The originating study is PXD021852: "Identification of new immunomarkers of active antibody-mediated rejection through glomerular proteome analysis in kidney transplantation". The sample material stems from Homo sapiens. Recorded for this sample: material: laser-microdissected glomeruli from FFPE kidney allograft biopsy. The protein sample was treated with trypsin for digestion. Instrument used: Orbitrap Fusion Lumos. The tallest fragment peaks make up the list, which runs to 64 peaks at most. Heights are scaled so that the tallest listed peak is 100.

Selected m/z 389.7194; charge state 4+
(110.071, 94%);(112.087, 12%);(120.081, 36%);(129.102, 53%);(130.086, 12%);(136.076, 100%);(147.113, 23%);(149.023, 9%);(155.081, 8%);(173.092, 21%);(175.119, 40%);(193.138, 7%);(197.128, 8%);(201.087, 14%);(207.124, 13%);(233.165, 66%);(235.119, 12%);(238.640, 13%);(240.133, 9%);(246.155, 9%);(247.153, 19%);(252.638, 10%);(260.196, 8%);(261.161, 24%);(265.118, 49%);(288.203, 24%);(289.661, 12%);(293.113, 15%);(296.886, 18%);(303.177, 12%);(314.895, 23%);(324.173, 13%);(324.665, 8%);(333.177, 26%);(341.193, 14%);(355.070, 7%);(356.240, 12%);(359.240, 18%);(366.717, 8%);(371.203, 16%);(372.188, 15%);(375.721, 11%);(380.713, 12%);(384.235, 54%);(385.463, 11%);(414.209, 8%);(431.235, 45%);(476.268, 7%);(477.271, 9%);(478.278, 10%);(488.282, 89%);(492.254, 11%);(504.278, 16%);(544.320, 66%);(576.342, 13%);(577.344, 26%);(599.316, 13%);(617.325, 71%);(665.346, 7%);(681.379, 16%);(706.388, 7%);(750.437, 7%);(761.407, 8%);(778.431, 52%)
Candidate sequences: {"RINHGSLPHLQQR": "99%"}
Elemental formula: C66H110N26O18
Error: -0.4 ppm
Share of listed intensity explained: 36%
Bonds covered: 9 of 12
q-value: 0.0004
From protein: V-set and immunoglobulin domain-containing protein 8 (VSIG8, P0DPA2)
Location: 84-96
Organism: Homo sapiens
Neutral mass: 1554.848 Da
Order not fixed by the main ion series: R1-N3, H4-G5
Fragment ions: 110.071 immonium H | 544.320 y4 | 384.235 b3 | 778.431 b7 | 431.235 y3 | 175.119 y1 | 333.177 b6^2+ | 681.379 y5 | 341.193 y5^2+ | 324.173 b6-H2O^2+ | 112.087 immonium R-NH3 | 380.713 b7-H2O^2+ | 303.177 y2 | 356.240 a3 | 289.661 b5^2+ | 385.463 p-NH3^4+ | 252.638 b4-NH3^2+ | 761.407 b7-NH3 | 324.665 b6-NH3^2+ | 414.209 y3-NH3 | 750.437 a7 | 665.346 b6